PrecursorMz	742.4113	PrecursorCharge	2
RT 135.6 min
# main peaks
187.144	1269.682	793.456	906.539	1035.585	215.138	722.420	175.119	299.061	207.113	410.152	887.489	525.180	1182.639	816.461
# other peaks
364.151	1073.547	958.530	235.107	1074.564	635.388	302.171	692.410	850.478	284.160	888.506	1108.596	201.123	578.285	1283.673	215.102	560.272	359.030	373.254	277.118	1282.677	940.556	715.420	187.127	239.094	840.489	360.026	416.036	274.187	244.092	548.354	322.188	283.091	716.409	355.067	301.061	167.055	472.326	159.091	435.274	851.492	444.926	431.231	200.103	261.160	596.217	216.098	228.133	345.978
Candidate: TISFEIASSLLFR - 99%
Cleavages seen: 11 of 12 | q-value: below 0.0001 | Source protein: Bifunctional purine biosynthesis protein PurH (purH, A0A1Z3N5U8) | Position in protein: 67-79 | Species: Bdellovibrio bacteriovorus | Precursor neutral mass: 1482.808 Da | Order not shown by the fragments: T1-I2
Fragment assignments: 175.119 = y(1), 187.144 = a(2), 201.123 = int IS, 207.113 = int SF-CO, 215.138 = b(2), 235.107 = int SF, 261.160 = int LF, 277.118 = int FE, 284.160 = b(3)-H2O, 302.171 = b(3), 322.188 = y(2), 364.151 = int SFE, 431.231 = b(4)-H2O, 435.274 = y(3), 548.354 = y(4), 560.272 = b(5)-H2O, 578.285 = b(5), 635.388 = y(5), 722.420 = y(6), 793.456 = y(7), 906.539 = y(8), 1035.585 = y(9), 1182.639 = y(10), 1269.682 = y(11)

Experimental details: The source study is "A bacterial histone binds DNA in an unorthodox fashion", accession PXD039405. The study tests whether the histone-fold protein Bd0055 is an abundant chromatin component in the predatory bacterium Bdellovibrio bacteriovorus. Label-free proteomics was done on whole cell extracts of attack-phase cells and on sucrose-gradient fractions (soluble top fraction versus nucleoid fraction) to measure protein abundance and nucleoid enrichment. This deposit holds whole cell extract runs and top-fraction runs, each in duplicate. Sample conditions: organism: Bdellovibrio bacteriovorus; material: cells; extract: whole cell extract; method: Q Exactive, HCD, 120 min gradient. The sample was digested using trypsin. The method of fragmentation was HCD.